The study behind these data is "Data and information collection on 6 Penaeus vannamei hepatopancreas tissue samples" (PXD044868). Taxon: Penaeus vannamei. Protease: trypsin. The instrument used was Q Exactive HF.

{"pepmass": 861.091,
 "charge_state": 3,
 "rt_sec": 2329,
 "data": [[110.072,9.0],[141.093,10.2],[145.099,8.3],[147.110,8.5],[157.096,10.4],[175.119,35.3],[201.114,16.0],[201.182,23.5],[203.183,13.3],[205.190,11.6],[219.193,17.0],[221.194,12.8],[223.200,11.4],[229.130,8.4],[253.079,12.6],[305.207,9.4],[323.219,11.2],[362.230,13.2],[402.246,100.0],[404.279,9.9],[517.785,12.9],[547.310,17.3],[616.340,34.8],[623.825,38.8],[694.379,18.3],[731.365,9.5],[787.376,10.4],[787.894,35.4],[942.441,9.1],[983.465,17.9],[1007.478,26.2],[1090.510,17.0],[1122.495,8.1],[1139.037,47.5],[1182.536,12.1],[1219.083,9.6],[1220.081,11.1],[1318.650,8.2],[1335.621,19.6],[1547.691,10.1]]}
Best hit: (+304.21)-GGQFPSRPDNVDFEDVDGVAR - 0.99
Mods: an iTRAQ 8-plex tag on the N-terminus; Molecular formula: C104[13C]7H169N32[15N]O38; Termini: one end was not made by the enzyme
Peak assignments:
- int. GV, 157.10
- y1, 175.12
- y2-NH3, 229.13
- b1, 362.23
- y4, 402.25
- b7(2+), 517.79
- b3, 547.31
- y6, 616.34
- b9(2+), 623.83
- b4, 694.38
- y7, 731.37
- b12(2+), 787.89
- b15(2+), 983.47
- y9, 1007.48
- b17(2+), 1090.51
- y10, 1122.50
- y12, 1335.62
- y14, 1547.69